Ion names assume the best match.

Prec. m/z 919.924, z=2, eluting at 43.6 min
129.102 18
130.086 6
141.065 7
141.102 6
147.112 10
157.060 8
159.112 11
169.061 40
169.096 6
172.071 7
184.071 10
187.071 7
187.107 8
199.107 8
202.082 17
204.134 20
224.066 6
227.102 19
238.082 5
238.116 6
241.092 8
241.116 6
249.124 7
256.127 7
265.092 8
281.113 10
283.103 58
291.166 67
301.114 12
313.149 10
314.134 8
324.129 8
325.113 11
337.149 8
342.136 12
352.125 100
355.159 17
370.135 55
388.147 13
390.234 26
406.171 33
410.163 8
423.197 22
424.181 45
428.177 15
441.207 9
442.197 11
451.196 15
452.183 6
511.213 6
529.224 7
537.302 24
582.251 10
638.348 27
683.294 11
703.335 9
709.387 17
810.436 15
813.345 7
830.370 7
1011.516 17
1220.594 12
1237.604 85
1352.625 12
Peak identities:
m/z 1237.604: y12
m/z 291.166: y3
m/z 283.103: b3-H2O
m/z 370.135: b4-H2O
m/z 169.061: b2-H2O
m/z 638.348: y6
m/z 390.234: y4
m/z 537.302: y5
m/z 204.134: y2
m/z 227.102: int(PE)
m/z 129.102: y1-H2O
m/z 709.387: y7
m/z 202.082: int(NS)
m/z 1011.516: y10
m/z 428.177: int(PESN)
m/z 810.436: y8
m/z 388.147: b4
m/z 1352.625: y13
m/z 301.114: b3
m/z 184.071: int(NS-H2O)
m/z 147.112: y1
m/z 314.134: int(PES)
m/z 199.107: int(PE-CO)
m/z 187.107: y2-NH3
m/z 187.071: b2
m/z 249.124: int(TF)
m/z 529.224: int(PESNT)
m/z 172.071: int(GN)
m/z 130.086: y1-NH3
Candidate: EGNSVDPESNTATFVSGK, firm, 99%
Mods: none
Molecular formula: C76H119N21O32
Calculated mass: 1837.8330 Da
Matched intensity: 57%
Backbone bonds with an ion: 14 of 17
Residues whose order the peaks leave open: E1-G2, P7-E8, S9-N10

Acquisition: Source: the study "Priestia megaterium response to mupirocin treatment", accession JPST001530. In terms of species, the sample is from Priestia megaterium NBRC 15308 = ATCC 14581. Recorded for this sample: strain: NBRC 15308 (ATCC 14581). Digestion protease: trypsin. Spectra from Q Exactive.